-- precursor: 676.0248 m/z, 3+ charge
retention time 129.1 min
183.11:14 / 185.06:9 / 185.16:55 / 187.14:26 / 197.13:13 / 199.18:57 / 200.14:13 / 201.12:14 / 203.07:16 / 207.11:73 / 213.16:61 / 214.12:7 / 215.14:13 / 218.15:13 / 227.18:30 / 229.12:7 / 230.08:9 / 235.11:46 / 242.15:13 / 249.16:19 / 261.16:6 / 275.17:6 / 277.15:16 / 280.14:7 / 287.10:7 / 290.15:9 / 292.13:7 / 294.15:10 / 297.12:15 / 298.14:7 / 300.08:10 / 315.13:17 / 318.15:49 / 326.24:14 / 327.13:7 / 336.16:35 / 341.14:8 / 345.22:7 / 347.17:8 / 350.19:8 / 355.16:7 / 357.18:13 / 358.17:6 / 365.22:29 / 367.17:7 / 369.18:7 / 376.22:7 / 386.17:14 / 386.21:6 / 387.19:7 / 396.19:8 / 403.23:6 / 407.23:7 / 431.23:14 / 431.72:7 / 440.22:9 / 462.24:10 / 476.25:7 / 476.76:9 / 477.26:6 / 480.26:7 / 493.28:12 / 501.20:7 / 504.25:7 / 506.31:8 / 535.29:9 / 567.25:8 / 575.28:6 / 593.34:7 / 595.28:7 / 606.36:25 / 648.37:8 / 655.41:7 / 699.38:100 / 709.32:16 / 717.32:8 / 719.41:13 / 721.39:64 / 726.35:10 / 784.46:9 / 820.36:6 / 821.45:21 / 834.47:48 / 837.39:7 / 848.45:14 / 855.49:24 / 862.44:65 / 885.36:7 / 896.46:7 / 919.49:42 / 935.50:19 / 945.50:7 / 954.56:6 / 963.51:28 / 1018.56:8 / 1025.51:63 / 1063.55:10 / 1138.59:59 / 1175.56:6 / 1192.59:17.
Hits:
1. LLAAHSLDNQEIDLQFAK [99%]
Modified residues: none; Formula: C90H144N24O29; Error: -0.3 ppm; Cleavages seen: 12 of 17; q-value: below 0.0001; Protein match: Chromosomal replication initiator protein DnaA (dnaA, Q8KGG6); Residues: 366-383; Taxon: Chlorobaculum tepidum; Neutral mass: 2025.053 Da; Residues whose order the peaks leave open: A3-H5, L7-D8, A17-K18
Ions assigned: 218.15 y2, 365.22 y3, 183.11 y3^2, 493.28 y4, 606.36 y5, 721.39 y6, 834.47 y7, 963.51 y8, 227.18 b2, 506.31 b5, 593.34 b6, 821.45 b8, 935.50 b9, 1063.55 b10, 1192.59 b11, 200.14 y2-18, 201.12 y2-17, 476.25 y4-17, 945.50 y8-18, 1175.56 b11-17, 199.18 a2, 280.14 int AAH, 347.17 int QFA, 357.18 int DLQ, 367.17 int AAHS, 504.25 int DLQF
Likely co-fragmented peptide: GSSTVAEALQLM(+15.99)K/2 at m/z 675.85, with 294.15 y2, 407.23 y3, 535.29 y4, 648.37 y5, 719.41 y6, 848.45 y7, 919.49 y8, 1018.56 y9

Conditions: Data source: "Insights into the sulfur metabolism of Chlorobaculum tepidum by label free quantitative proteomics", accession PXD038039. The sample analysed here came from Chlorobaculum tepidum TLS. Experimental condition: material: whole cell lysate; time: 40 hours post incubation. The peptides come from proteins digested with trypsin. Acquired with HCD fragmentation.